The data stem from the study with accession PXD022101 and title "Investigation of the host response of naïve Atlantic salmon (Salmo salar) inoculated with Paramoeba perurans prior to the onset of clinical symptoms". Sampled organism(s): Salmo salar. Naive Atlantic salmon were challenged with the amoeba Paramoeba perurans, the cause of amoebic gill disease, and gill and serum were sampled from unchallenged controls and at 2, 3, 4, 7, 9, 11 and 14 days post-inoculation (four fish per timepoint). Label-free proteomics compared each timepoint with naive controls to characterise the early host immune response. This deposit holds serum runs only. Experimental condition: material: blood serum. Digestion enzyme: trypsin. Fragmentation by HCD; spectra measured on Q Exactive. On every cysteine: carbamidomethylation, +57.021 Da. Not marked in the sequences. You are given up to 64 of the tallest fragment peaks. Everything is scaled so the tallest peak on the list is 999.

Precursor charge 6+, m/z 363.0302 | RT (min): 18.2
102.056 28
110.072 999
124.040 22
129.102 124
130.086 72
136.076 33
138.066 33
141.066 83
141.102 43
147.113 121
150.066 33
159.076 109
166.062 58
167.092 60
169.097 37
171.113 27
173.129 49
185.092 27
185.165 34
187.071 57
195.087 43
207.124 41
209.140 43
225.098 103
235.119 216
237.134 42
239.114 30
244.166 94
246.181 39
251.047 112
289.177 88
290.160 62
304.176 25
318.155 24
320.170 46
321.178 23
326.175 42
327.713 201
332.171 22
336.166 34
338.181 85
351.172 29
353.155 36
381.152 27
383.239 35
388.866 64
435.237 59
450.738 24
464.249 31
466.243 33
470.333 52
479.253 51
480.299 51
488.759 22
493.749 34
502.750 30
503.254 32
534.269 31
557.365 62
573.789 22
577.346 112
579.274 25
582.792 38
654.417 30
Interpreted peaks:
102.056,imm(E)
110.072,imm(H)
129.102,y1-H2O
130.086,y1-NH3
147.113,y1
159.076,internal GE-CO
167.092,internal GH-CO
171.113,internal LG
187.071,internal GE
195.087,internal GH
207.124,internal PH-CO
209.140,internal HV-CO
225.098,b2
235.119,internal PH
237.134,internal HV
239.114,internal TH
246.181,y2
289.177,y5(2+)
318.155,internal HPT-H2O
320.170,b3-H2O
326.175,b6-H2O(2+)
332.171,internal PPH
336.166,internal HPT
338.181,b3
381.152,internal GEGH
383.239,y3
435.237,b4
450.738,y8(2+)
479.253,y9(2+)
493.749,b9-H2O(2+)
577.346,y5
Peptide call: HSLPPHPTHVLGEGHPPHVK, 99%
Protein match: Alpha-2-HS-glycoprotein 1 (ahsg1, A0A1S3KKE9)
Position in protein: 377-396
Taxon: Salmo salar